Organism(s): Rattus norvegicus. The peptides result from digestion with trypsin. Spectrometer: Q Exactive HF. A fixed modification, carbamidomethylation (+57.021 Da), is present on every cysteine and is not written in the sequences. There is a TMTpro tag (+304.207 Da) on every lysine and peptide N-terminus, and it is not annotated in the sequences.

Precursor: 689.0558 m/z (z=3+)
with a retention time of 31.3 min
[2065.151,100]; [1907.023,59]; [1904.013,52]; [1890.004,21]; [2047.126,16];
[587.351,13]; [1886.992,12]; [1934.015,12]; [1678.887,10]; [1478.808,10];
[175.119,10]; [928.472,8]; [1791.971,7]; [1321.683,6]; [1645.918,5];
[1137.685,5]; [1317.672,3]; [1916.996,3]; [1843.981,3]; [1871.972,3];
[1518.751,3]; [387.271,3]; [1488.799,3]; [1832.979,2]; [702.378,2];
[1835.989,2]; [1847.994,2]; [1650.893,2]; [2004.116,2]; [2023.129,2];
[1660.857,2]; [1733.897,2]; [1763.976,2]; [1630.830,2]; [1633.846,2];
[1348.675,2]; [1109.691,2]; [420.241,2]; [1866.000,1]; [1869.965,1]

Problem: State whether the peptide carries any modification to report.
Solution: Modifications to report: none.

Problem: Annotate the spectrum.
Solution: y1 = 175.119, y3 = 387.271, y5 = 587.351, y6 = 702.378, y8 = 928.472, y11 = 1645.918, b1 = 420.241, b4 = 1137.685, b7 = 1478.808, b9 = 1678.887, b10 = 1791.971, a4 = 1109.691, a9 = 1650.893, a10 = 1763.976, precursor = 2065.151

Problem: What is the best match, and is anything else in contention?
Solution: DRKEPEDAELVR
ID confidence: confident